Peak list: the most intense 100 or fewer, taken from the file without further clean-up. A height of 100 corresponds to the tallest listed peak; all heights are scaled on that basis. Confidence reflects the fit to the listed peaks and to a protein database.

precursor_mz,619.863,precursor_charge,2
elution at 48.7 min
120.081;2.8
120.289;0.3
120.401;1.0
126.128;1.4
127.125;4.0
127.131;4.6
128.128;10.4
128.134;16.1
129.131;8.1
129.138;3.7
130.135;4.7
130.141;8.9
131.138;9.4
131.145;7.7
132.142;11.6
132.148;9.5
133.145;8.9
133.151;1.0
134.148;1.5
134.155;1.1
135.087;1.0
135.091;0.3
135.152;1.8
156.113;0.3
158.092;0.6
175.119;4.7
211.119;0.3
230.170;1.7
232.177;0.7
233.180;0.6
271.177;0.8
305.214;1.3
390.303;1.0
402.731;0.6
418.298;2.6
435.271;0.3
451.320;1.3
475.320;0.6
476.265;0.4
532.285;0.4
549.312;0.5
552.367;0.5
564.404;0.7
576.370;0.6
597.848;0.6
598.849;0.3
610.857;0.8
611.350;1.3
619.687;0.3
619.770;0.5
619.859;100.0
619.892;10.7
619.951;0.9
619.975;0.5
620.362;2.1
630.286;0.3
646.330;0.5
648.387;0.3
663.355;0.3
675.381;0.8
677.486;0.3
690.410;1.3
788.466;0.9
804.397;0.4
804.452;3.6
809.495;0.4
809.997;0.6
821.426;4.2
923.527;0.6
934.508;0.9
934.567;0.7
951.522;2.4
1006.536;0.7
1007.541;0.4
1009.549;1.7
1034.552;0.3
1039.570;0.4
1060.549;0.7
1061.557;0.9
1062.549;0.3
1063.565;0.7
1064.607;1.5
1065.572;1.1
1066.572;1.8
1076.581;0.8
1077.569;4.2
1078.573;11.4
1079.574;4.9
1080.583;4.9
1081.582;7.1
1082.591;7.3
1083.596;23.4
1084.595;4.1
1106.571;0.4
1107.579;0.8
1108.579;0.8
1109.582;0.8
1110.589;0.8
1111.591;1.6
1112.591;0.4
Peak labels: y1 +R 175.12, y3 +FL 435.27, y4 +N 549.31, y5 +N 663.36, y7 +GT 821.43, b1 +(tmtpro)-I 418.30, b2 +G 475.32, b3 +T 576.37, b4 +N 690.41, b5 +N 804.45, b6 +F 951.52, b7 +L 1064.61, y1-NH3 158.09, y2-NH3 271.18, y4-NH3 532.29, y5-NH3 646.33, y7-NH3 804.40, a1 390.30, a6 923.53, prec-H2O^2 610.86, prec-NH3^2 611.35, prec^2 619.86, F immonium 120.08, intact tag 305.21, tag reporter 126.13, tag reporter 127.13, tag reporter 127.13, tag reporter 128.13, tag reporter 128.13, tag reporter 129.13, tag reporter 129.14, tag reporter 130.14, tag reporter 130.14, tag reporter 131.14, tag reporter 131.15, tag reporter 132.14, tag reporter 132.15, tag reporter 133.15, tag reporter 133.15, tag reporter 134.15, tag reporter 134.16, tag reporter 135.15
Proposed sequence: (tmtpro)-IGTNNFLR
Reliability: firm
PTMs: a TMTpro tag on the N-terminus | Formula: C49[13C]7H92N14[15N]2O15 | Theoretical neutral mass: 1237.7104 Da | Explained intensity: 69% | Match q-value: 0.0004 | From protein: Mitochondrial proton/calcium exchanger protein (Letm1, Q9Z2I0) | Measured neutral mass: 1237.711 Da | Termini: one end was not made by the enzyme

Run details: The sample material stems from Mus musculus. Experimental condition: extract: streptavidin-enriched biotinylated proteins; fraction: fraction 10. The protease here was trypsin. For these spectra the fragmentation method was HCD.